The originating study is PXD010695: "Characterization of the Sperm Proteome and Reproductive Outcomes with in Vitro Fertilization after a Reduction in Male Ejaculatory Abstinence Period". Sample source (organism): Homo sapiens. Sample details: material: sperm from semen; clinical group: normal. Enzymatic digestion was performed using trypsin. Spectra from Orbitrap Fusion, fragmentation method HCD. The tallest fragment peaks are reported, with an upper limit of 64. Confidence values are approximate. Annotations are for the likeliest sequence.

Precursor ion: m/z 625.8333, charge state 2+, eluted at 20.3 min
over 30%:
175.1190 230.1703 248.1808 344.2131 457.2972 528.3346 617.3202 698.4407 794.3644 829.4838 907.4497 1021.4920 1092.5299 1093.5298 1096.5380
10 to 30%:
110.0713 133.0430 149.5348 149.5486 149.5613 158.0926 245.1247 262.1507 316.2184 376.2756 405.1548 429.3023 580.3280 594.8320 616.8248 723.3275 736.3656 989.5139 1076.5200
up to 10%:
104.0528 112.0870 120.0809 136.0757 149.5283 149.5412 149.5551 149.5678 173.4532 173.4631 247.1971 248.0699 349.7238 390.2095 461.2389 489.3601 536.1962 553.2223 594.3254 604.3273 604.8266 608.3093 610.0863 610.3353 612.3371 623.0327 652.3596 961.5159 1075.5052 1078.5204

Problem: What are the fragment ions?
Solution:
ion	m/z
intact tag	230.17
b5	698.44
b1	344.21
y7	794.36
b3	528.33
p-17^2+	617.32
y1	175.12
y8	907.45
b2	457.30
b6	829.48
y3-17	405.15
y6	723.33
p-18^2+	616.82
immonium C(cam)	133.04
a2	429.30
a1	316.22
y2-17	245.12
b7	989.51
y1-17	158.09
y2	262.15
y4-17	536.20
immonium M	104.05
immonium R-17	112.09
internal C[Carbamidomethyl]S	248.07
a7	961.52
y4	553.22

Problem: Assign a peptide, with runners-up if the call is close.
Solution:
- [TMT6plex]-NLAVAMC[Carbamidomethyl]SR [0.99]

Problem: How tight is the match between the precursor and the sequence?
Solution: That is an error of +3.7 ppm, since the calculated m/z is 625.8310.